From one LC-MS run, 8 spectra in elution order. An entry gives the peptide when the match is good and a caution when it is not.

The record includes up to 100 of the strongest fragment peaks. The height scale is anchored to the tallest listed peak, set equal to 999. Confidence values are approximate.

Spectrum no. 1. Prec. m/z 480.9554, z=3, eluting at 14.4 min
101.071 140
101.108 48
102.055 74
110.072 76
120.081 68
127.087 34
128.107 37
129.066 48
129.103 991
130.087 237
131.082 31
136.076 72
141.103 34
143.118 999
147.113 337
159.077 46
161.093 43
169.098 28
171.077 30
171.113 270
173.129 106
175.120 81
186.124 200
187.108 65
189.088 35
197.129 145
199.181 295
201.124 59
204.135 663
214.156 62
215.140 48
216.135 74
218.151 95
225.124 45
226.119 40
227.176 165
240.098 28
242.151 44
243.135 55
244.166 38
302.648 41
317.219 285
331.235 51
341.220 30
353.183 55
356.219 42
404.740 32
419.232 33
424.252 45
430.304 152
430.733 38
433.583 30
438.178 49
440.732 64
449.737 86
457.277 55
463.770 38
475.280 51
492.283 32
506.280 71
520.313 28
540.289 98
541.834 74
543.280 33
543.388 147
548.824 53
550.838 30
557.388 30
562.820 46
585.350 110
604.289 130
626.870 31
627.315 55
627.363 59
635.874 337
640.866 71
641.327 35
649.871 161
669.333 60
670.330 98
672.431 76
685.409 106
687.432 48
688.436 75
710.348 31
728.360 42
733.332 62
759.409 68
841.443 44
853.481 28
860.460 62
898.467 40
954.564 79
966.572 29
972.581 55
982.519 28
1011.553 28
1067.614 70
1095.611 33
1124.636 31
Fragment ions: no assignments
Match: unknown
Neutral mass: 1439.844 Da

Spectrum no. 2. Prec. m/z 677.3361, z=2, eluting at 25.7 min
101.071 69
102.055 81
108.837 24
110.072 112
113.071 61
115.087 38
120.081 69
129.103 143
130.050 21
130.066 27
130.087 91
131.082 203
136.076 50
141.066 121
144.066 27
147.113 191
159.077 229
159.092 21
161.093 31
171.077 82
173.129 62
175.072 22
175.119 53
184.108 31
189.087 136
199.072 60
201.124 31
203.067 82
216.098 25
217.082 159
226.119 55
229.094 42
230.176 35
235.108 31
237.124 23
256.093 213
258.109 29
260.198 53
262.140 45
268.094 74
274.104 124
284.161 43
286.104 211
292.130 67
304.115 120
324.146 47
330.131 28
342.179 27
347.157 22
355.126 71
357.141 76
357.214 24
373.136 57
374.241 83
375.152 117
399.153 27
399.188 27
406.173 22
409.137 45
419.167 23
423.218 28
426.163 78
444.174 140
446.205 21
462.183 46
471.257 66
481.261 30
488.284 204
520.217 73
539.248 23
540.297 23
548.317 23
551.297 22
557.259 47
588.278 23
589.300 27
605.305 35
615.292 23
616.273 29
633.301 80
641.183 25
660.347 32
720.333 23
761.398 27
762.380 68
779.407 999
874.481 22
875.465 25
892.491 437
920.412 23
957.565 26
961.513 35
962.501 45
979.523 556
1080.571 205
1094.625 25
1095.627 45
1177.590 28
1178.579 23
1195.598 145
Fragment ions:
147.11,y1 +K
260.20,y2 +L
374.24,y3 +N
488.28,y4 +N
779.41,y6 +TW(+3.99)
892.49,y7 +I
979.52,y8 +S
1080.57,y9 +T
1195.60,y10 +D
159.08,b2 +AS
274.10,b3 +D
375.15,b4 +T
462.18,b5 +S
129.10,y1-H2O
130.09,y1-NH3
357.21,y3-NH3
471.26,y4-NH3
761.40,y6-H2O
762.38,y6-NH3
874.48,y7-H2O
875.47,y7-NH3
961.51,y8-H2O
962.50,y8-NH3
481.26,y8-H2O++
1177.59,y10-H2O
1178.58,y10-NH3
589.30,y10-H2O++
633.30,y11-NH3++
141.07,b2-H2O
256.09,b3-H2O
357.14,b4-H2O
444.17,b5-H2O
557.26,b6-H2O
131.08,a2
347.16,a4
161.09,int. TS-CO
171.08,int. TS-H2O
173.13,int. SI-CO
175.07,int. SD-CO
189.09,int. TS
199.07,int. DT-H2O
201.12,int. SI
203.07,int. SD
217.08,int. DT
229.09,int. NN
286.10,int. SDT-H2O
292.13,int. TW(+3.99)
304.12,int. SDT
342.18,int. NNL
406.17,int. TW(+3.99)N
419.17,int. W(+3.99)NN
520.22,int. TW(+3.99)NN
159.09,Imm-W
Match: ASDTSITW(+3.99)NNLK (confidence 0.90)
Precursor error: +0.3 ppm
Neutral mass: 1352.658 Da

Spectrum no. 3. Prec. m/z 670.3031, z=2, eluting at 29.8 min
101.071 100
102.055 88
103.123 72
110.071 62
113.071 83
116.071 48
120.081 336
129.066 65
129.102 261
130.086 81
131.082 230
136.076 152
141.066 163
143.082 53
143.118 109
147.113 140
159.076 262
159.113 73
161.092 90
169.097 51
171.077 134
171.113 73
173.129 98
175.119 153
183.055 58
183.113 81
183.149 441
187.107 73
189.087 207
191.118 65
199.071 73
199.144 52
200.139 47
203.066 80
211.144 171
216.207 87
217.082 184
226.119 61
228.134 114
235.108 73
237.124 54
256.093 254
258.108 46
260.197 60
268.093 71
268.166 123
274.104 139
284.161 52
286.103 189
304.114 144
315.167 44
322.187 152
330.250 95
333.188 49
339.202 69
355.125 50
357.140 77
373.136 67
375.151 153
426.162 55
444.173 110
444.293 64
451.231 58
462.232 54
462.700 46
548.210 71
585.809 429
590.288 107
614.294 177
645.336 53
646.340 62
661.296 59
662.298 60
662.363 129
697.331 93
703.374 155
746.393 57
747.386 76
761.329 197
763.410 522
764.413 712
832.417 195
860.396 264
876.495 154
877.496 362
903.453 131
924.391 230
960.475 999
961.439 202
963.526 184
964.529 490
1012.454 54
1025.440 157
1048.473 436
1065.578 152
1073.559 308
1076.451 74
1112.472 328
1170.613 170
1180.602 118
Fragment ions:
175.12,y1 +R
322.19,y2 +F
451.23,y3 +E
614.29,y4 +Y
761.33,y5 +M(+15.99)
924.39,y6 +Y
462.70,y6++
1025.44,y7 +T
1112.47,y8 +S
129.07,b2 +AG
228.13,b3 +V
315.17,b4 +S
697.33,y5-CH4SO
860.40,y6-CH4SO
961.44,y7-CH4SO
1048.47,y8-CH4SO
101.07,a2
200.14,a3
661.30,p-H2O++
102.06,Imm-E
120.08,Imm-F
136.08,Imm-Y
Match: AGVSTYM(+15.99)YEFR (confidence 0.99)
Precursor error: +0.2 ppm
Neutral mass: 1338.592 Da

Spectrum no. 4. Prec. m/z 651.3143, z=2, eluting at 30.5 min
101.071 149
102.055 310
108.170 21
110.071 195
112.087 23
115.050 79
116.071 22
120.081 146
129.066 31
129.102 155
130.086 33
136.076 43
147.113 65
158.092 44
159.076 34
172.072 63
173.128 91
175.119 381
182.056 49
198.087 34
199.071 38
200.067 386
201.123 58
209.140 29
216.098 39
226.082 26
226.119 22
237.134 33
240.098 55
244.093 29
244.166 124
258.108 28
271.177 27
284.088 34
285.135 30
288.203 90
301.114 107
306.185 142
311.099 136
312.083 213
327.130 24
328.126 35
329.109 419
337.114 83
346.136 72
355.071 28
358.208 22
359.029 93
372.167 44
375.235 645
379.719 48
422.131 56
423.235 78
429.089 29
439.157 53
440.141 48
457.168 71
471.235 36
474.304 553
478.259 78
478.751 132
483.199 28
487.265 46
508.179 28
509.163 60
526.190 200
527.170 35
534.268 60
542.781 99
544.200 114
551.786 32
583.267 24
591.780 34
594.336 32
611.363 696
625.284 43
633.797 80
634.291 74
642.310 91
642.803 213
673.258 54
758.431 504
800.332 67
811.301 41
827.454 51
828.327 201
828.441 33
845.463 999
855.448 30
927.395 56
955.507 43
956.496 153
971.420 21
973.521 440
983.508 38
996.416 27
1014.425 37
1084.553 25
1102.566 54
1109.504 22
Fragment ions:
175.12,y1 +R
288.20,y2 +L
375.24,y3 +S
474.30,y4 +V
611.36,y5 +H
306.19,y5++
758.43,y6 +F
379.72,y6++
845.46,y7 +S
423.24,y7++
973.52,y8 +Q
487.27,y8++
1102.57,y9 +E
551.79,y9++
200.07,b2 +(+27.99)-GN
329.11,b3 +E
457.17,b4 +Q
544.20,b5 +S
828.33,b7 +FH
927.40,b8 +V
1014.43,b9 +S
158.09,y1-NH3
271.18,y2-NH3
358.21,y3-NH3
594.34,y5-NH3
827.45,y7-H2O
828.44,y7-NH3
955.51,y8-H2O
956.50,y8-NH3
478.26,y8-H2O++
478.75,y8-NH3++
1084.55,y9-H2O
542.78,y9-H2O++
182.06,b2-H2O
311.10,b3-H2O
312.08,b3-NH3
439.16,b4-H2O
440.14,b4-NH3
526.19,b5-H2O
527.17,b5-NH3
673.26,b6-H2O
811.30,b7-NH3
996.42,b9-H2O
1109.50,b10-H2O
172.07,a2
301.11,a3
800.33,a7
642.31,p-H2O++
642.80,p-NH3++
173.13,int. SL-CO
198.09,int. QS-H2O
201.12,int. SL
209.14,int. HV-CO
216.10,int. QS
226.08,int. NE-H2O
237.13,int. HV
240.10,int. EQ-H2O
244.09,int. NE
258.11,int. EQ
285.14,int. FH
372.17,int. SFH
471.24,int. SFHV
101.07,Imm-Q
102.06,Imm-E
110.07,Imm-H
112.09,Imm-R-NH3
120.08,Imm-F
Match: (+27.99)-GNEQSFHVSLR (confidence 0.85); alternatively something unlisted (confidence 0.15)
Precursor error: -1.5 ppm
Neutral mass: 1300.614 Da

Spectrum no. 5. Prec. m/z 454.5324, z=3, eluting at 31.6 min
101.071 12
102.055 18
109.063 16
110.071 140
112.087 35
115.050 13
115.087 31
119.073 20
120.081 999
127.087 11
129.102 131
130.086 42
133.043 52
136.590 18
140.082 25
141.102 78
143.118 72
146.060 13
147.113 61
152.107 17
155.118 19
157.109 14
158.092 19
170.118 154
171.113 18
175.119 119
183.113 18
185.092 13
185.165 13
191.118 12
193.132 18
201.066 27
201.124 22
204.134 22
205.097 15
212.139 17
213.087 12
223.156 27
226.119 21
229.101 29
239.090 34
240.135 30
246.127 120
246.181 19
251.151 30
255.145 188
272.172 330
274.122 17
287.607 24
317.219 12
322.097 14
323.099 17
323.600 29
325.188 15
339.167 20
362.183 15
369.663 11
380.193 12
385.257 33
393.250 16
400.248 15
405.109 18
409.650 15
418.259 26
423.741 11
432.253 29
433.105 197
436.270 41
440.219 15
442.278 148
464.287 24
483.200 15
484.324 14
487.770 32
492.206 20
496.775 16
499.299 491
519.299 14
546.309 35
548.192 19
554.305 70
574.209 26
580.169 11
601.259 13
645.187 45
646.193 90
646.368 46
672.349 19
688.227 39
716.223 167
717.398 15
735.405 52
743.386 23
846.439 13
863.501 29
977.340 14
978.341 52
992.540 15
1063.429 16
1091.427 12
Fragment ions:
175.12,y1 +R
272.17,y2 +P
136.59,y2++
385.26,y3 +L
193.13,y3++
442.28,y4 +G
499.30,y5 +G
646.37,y6 +F
717.40,y7 +A
251.15,b2 +HL
433.11,b3 +E(+52.91)
645.19,b5 +PD
323.10,b5++
716.22,b6 +A
977.34,b9 +FGG
157.11,y1-H2O
158.09,y1-NH3
255.15,y2-NH3
223.16,a2
405.11,a3
688.23,a6
115.05,int. GG
143.12,int. GL-CO
171.11,int. GL
185.09,int. PD-CO
205.10,int. FG
213.09,int. PD
325.19,int. GGLP
110.07,Imm-H
112.09,Imm-R-NH3
120.08,Imm-F
Match: HLEPDAFGGLPR with an iron(III) ion in place of three protons (+52.911 Da); the site is not settled (confidence 0.90)
Protein: Carboxypeptidase N subunit 2 (Cpn2, Q9DBB9)
Neutral mass: 1360.575 Da

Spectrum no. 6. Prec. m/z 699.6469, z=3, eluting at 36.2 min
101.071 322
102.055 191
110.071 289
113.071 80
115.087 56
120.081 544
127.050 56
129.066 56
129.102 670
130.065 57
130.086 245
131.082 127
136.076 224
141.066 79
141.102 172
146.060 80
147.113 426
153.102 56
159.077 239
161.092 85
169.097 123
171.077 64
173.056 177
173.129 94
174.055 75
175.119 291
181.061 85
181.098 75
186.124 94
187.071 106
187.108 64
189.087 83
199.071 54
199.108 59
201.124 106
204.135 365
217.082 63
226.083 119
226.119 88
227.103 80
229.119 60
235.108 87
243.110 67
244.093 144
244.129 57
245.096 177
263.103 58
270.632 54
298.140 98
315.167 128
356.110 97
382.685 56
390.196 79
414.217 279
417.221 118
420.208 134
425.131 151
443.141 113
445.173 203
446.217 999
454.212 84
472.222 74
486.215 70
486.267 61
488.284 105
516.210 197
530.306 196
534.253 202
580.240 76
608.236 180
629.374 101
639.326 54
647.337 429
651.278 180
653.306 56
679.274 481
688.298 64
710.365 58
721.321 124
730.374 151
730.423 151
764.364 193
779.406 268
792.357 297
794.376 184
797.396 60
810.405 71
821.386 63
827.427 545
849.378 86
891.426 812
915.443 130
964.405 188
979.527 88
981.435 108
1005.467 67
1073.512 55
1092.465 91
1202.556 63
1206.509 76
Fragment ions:
147.11,y1 +K
204.14,y2 +G
420.21,y4 +SE
534.25,y5 +N
647.34,y6 +L
794.38,y7 +M(+15.99)
891.43,y8 +P
446.22,y8++
1005.47,y9 +N
169.10,b2 +AP
298.14,b3 +E
516.21,b4 +W(+31.99)
679.27,b5 +Y
792.36,b6 +I
849.38,b7 +G
964.41,b8 +D
1092.47,b9 +Q
1206.51,b10 +N
129.10,y1-H2O
130.09,y1-NH3
186.12,y2-H2O
187.11,y2-NH3
315.17,y3-H2O
730.37,y7-CH4SO
827.43,y8-CH4SO
414.22,y8-CH4SO++
141.10,a2
651.28,a5
764.36,a6
821.39,a7
445.17,int. PEW(+31.99)
472.22,int. NPM(+15.99)L
608.24,int. PEW(+31.99)Y
688.30,int. PM(+15.99)LNSE
721.32,int. PEW(+31.99)YI
101.07,Imm-Q
102.06,Imm-E
136.08,Imm-Y
Match: APEW(+31.99)YIGDQNPM(+15.99)LNSEGK (confidence 0.90)
Precursor error: +1.5 ppm
Protein: Selenoprotein P (Selenop, P70274)
Neutral mass: 2095.919 Da

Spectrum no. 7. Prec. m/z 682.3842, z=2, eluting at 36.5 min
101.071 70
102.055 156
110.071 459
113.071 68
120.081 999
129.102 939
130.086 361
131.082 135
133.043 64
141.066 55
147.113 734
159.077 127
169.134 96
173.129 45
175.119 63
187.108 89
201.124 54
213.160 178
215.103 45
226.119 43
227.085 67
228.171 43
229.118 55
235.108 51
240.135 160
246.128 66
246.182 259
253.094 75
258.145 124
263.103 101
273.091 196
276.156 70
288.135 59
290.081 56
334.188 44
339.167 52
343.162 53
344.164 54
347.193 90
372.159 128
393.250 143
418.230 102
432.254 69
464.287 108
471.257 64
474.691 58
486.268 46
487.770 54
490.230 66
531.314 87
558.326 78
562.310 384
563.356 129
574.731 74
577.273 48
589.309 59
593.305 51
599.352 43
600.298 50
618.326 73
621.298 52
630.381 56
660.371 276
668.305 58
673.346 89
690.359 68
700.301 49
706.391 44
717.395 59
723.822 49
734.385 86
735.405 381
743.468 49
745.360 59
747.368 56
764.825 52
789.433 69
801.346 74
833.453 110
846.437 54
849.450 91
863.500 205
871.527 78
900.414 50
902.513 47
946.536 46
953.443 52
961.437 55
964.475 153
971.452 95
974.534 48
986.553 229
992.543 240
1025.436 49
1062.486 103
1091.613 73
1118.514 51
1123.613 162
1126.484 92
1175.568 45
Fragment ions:
147.11,y1 +K
276.16,y2 +E
347.19,y3 +A
418.23,y4 +A
531.31,y5 +L
630.38,y6 +V
743.47,y7 +L
871.53,y8 +Q
986.55,y9 +D
1123.61,y10 +H
562.31,y10++
621.30,b5
734.39,b6 +L
833.45,b7 +V
946.54,b8 +L
129.10,y1-H2O
130.09,y1-NH3
258.15,y2-H2O
213.16,a2
593.31,a5
706.39,a6
101.07,Imm-Q
102.06,Imm-E
110.07,Imm-H
Match: (+26.02)-TLHDQLVLAAEK (confidence 0.75); alternatively something unlisted (confidence 0.25)
Neutral mass: 1362.754 Da

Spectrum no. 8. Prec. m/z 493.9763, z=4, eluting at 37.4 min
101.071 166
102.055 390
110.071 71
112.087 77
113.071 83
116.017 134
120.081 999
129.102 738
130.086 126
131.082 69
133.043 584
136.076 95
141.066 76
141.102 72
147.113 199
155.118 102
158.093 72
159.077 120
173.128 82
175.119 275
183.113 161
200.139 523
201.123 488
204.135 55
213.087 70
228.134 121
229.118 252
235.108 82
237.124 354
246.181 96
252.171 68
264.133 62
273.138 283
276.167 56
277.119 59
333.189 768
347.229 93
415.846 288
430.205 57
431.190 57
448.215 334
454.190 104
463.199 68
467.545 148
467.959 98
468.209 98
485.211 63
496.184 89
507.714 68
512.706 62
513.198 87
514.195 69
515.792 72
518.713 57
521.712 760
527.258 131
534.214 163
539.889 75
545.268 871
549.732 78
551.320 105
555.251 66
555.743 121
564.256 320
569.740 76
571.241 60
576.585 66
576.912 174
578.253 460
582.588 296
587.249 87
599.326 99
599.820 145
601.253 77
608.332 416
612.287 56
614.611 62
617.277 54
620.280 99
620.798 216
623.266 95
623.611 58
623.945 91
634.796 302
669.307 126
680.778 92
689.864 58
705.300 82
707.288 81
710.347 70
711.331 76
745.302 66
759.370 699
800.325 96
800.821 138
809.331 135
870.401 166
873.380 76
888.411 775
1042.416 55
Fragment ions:
175.12,y1 +R
276.17,y2 +T
333.19,y3 +G
448.22,y4 +D
545.27,y5 +P
273.14,y5++
705.30,y6 +C(+57.02)
549.73,y9++ +E(+37.96)LL
623.27,y10++ +F
680.78,y11++ +D
745.30,y12++ +E
809.33,y13++ +Q
873.38,y14++ +K
582.59,y14+++
620.28,y15+++ +L
228.13,b2 +NL
1042.42,b8
521.71,b8++
578.25,b9++ +L
634.80,b10++ +L
158.09,y1-NH3
430.21,y4-H2O
431.19,y4-NH3
527.26,y5-H2O
264.13,y5-H2O++
800.33,y13-H2O++
800.82,y13-NH3++
710.35,b6-H2O
711.33,b6-NH3
512.71,b8-H2O++
513.20,b8-NH3++
569.74,b9-NH3++
200.14,a2
131.08,int. GT-CO
141.07,int. GT-H2O
159.08,int. GT
213.09,int. PD
101.07,Imm-Q
102.06,Imm-E
112.09,Imm-R-NH3
120.08,Imm-F
133.04,Imm-C(cam)
Match: NLKQEDFELLC(+57.02)PDGTR and a potassium ion in place of a proton (+37.956 Da), position not fixed by the fragments (confidence 0.90)
Neutral mass: 1971.876 Da

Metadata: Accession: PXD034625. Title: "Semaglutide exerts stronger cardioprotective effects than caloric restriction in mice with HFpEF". The specimen is from Mus musculus. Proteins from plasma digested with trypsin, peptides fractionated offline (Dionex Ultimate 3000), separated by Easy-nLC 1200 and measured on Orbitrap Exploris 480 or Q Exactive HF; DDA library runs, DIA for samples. Recorded for this sample: material: blood plasma. Proteins were proteolysed with trypsin. Fragmented using HCD.